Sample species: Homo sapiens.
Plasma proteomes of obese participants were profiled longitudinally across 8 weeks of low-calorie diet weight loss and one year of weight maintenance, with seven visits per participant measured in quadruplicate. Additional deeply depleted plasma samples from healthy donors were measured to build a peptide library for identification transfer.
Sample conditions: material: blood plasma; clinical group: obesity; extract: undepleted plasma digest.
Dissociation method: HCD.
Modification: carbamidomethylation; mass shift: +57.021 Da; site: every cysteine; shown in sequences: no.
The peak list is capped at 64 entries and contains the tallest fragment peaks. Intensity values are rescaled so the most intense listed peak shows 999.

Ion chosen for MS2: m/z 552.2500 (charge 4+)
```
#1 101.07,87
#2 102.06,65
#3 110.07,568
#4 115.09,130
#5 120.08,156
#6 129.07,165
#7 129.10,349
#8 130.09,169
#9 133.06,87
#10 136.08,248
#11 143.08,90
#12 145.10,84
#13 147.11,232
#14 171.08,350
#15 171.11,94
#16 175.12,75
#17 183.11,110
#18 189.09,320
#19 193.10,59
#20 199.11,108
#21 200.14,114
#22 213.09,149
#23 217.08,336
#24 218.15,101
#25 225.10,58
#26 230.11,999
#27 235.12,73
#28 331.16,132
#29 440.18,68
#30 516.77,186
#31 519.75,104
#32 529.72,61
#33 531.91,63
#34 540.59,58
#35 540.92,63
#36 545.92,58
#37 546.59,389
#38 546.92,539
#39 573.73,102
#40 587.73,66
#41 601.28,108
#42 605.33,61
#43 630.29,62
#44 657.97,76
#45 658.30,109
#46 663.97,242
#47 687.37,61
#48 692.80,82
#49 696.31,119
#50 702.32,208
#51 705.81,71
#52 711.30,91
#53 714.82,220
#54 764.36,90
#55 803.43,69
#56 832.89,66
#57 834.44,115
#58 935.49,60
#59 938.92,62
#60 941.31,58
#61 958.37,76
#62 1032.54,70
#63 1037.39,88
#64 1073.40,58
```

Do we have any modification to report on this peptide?
Yes, it bears deamidation on N14.

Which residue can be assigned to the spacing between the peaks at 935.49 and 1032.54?
The spacing comes out at 97.05. That corresponds to proline (P), residue mass 97.05.

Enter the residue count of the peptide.
Number of residues: 19.

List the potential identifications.
1) TDTSHHDQDHPTFN[Deamidated]KITPN (prob. 99%)

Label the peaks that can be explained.
m/z 230.11: y2
m/z 110.07: imm H
m/z 217.08: b2
m/z 189.09: a2
m/z 663.97: y17+++
m/z 702.32: y18+++
m/z 516.77: y9++
m/z 120.08: imm F
m/z 213.09: y2-NH3
m/z 331.16: y3
m/z 834.44: y7
m/z 601.28: y15+++
m/z 199.11: internal-PT
m/z 171.11: internal-PT-CO
m/z 764.36: y13++
m/z 1037.39: b9
m/z 101.07: imm Q
m/z 133.06: y1
m/z 235.12: internal-HP
m/z 1032.54: y9
m/z 832.89: y14++
m/z 587.73: b10++
m/z 630.29: y16+++
m/z 687.37: y6
m/z 935.49: y8
m/z 225.10: internal-SH

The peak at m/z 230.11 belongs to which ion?
m/z 230.11 is assigned as y2, that is, the last 2 residues (PN), charge 1+.

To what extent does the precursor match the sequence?
The calculated m/z equals 552.2503; accordingly, the error equals -0.6 ppm.

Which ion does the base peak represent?
It is y2 at m/z 230.11: the last 2 residues (PN), charge 1+.